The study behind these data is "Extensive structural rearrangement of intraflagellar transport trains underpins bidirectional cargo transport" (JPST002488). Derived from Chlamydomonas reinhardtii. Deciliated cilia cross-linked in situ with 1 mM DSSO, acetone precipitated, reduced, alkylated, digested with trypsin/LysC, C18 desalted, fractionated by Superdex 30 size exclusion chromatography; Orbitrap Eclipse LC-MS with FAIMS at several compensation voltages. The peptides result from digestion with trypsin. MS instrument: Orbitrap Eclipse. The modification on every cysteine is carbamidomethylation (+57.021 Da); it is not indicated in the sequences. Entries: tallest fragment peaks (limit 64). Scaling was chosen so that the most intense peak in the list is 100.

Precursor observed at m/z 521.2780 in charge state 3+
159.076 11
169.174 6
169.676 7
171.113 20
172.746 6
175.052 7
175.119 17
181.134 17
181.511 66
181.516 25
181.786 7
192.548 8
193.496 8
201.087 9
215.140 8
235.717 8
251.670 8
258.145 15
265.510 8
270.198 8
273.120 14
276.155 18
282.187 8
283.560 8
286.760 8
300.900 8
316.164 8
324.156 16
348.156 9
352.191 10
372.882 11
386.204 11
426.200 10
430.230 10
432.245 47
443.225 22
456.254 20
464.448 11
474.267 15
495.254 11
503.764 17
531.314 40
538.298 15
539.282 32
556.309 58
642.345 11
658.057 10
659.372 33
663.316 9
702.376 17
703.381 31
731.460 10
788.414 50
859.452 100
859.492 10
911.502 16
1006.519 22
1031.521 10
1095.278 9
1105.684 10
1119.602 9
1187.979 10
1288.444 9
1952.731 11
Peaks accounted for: 276.155 y2, 432.245 y4, 531.314 y5, 659.372 y6, 788.414 y7, 859.452 y8, 430.230 y8²⁺, 1006.519 y9, 503.764 y9²⁺, 1119.602 y10, 171.113 b2, 258.145 b3, 443.225 b5, 556.309 b6, 703.381 b7, 1031.521 b10, 642.345 y6-NH3, 495.254 y9-NH3²⁺, 426.200 b5-NH3, 538.298 b6-H2O, 539.282 b6-NH3, 159.076 int. AS, 201.087 int. AE, 273.120 int. SAN, 348.156 int. FAE, 386.204 int. SANI
Peptide call: VASANIFAEQVGVEK, 0.99
Calculated mass: 1560.8148 Da
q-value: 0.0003
Residues the ladder does not order: V1-A2, A4-N5, G12-V13, E14-K15